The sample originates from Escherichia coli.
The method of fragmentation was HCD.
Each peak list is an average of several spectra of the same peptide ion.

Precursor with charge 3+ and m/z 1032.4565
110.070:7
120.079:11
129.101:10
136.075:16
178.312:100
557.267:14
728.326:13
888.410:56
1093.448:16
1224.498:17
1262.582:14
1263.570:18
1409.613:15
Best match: AFEHTAAYDSMIAN[+0.9840]YFGSMVPAYHGESK [90%]
Formula: C139H195N33O44S2
Bonds covered: 7 of 27
Protein's organism: Escherichia coli
Interpreted peaks:
m/z 110.07: Imm-H
m/z 120.08: Imm-F
m/z 129.10: y1-H2O
m/z 136.08: Imm-Y
m/z 557.27: y5
m/z 728.33: b7
m/z 888.41: y8
m/z 1093.45: b10
m/z 1224.50: b11
m/z 1262.58: y12
m/z 1263.57: y12 isotope
m/z 1409.61: y13